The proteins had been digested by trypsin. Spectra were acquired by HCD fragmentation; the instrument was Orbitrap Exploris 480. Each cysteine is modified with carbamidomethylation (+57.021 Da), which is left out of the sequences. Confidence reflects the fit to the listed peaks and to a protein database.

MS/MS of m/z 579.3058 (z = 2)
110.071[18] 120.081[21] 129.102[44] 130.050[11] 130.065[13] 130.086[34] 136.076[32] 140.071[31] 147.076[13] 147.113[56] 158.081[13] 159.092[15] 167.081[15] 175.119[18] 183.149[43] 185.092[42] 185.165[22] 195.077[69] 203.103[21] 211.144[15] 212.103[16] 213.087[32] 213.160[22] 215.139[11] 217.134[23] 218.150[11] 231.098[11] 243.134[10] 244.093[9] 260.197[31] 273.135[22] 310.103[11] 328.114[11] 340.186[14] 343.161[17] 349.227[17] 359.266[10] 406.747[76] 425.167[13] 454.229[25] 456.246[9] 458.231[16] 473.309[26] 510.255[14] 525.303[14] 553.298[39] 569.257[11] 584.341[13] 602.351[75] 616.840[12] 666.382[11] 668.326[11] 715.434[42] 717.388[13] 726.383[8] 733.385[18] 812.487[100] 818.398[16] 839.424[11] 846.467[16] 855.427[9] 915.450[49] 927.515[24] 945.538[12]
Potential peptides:
* ETDPIENVLK | very high, 99%
Modified residues: none; Formula: C50H84N12O19; Monoisotopic mass: 1156.5976 Da; Mass error: -0.5 ppm; Observed mass: 1156.597 Da; Residues whose order the peaks leave open: E1-T2
Fragment annotation: 129.102: y1-H2O | 130.086: y1-NH3 | 147.113: y1 | 203.103: a2 | 213.087: b2-H2O | 231.098: b2 | 260.197: y2 | 328.114: b3-H2O | 340.186: int. PIE | 343.161: int. ENV | 359.266: y3 | 406.747: y7^2+ | 425.167: b4-H2O | 454.229: int. PIEN | 456.246: int. IENV | 473.309: y4 | 553.298: int. PIENV | 584.341: y5-H2O | 602.351: y5 | 666.382: int. PIENVL | 715.434: y6 | 812.487: y7 | 927.515: y8